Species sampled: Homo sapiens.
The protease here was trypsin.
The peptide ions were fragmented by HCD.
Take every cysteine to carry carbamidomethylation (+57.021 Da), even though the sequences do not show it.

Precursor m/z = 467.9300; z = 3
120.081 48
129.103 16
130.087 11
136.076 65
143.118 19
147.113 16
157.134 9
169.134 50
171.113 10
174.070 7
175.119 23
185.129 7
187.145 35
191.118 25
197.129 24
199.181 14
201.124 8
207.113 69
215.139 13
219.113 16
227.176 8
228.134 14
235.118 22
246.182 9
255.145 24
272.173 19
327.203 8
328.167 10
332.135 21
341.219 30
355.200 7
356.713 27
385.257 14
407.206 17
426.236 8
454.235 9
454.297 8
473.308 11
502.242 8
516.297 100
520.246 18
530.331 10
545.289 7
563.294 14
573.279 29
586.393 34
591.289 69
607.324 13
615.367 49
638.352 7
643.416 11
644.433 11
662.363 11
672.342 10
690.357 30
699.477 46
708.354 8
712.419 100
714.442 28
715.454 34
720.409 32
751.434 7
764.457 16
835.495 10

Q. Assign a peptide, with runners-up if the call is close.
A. HPDGIAVPVMLPR - highly likely, 90%

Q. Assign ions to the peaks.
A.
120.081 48 unknown
129.103 16 unknown
130.087 11 unknown
136.076 65 unknown
143.118 19 unknown
147.113 16 unknown
157.134 9 unknown
169.134 50 unknown
171.113 10 unknown
174.070 7 unknown
175.119 23 y1
185.129 7 unknown
187.145 35 unknown
191.118 25 unknown
197.129 24 unknown
199.181 14 unknown
201.124 8 unknown
207.113 69 unknown
215.139 13 unknown
219.113 16 unknown
227.176 8 unknown
228.134 14 unknown
235.118 22 b2
246.182 9 unknown
255.145 24 y2-NH3
272.173 19 y2
327.203 8 unknown
328.167 10 int. PVM
332.135 21 b3-H2O
341.219 30 int. GIAV
355.200 7 unknown
356.713 27 y6 2+
385.257 14 y3
407.206 17 unknown
426.236 8 unknown
454.235 9 unknown
454.297 8 unknown
473.308 11 unknown
502.242 8 b5-H2O
516.297 100 y4
520.246 18 unknown
530.331 10 unknown
545.289 7 unknown
563.294 14 a6
573.279 29 b6-H2O
586.393 34 unknown
591.289 69 b6
607.324 13 unknown
615.367 49 y5
638.352 7 unknown
643.416 11 unknown
644.433 11 unknown
662.363 11 a7
672.342 10 b7-H2O
690.357 30 b7
699.477 46 unknown
708.354 8 unknown
712.419 100 y6
714.442 28 unknown
715.454 34 unknown
720.409 32 unknown
751.434 7 unknown
764.457 16 unknown
835.495 10 unknown